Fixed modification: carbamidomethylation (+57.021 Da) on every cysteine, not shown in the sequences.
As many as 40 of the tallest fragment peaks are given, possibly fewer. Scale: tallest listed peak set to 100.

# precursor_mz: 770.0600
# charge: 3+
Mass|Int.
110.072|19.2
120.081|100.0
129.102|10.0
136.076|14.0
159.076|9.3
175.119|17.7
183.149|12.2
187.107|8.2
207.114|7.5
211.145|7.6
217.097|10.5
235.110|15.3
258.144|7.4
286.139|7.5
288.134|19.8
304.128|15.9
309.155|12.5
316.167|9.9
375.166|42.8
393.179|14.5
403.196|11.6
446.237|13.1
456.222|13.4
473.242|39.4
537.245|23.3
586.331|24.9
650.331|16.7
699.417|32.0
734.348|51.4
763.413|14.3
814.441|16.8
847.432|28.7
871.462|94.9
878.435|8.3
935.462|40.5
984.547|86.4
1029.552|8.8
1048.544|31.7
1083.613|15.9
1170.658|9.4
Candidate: ERSVFDIPIFTEEFLNHSK [0.60]
Measured neutral mass: 2307.158 Da
Interpreted peaks: 734.35 = b_6, 847.43 = b_7, 129.10 = y_1-H2O, 473.24 = int FDIP, 110.07 = imm H, 120.08 = imm F

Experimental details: Source species: Rattus norvegicus. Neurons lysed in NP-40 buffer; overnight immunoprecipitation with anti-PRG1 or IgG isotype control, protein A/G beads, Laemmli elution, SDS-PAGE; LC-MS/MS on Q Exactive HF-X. Conditions of this sample: material: primary hippocampal neurons, immunoprecipitate; time: 10 days in vitro. Digested with trypsin. The data come from Q Exactive HF-X. Where isotope peaks gave a fragment's charge, it was converted to its singly charged m/z.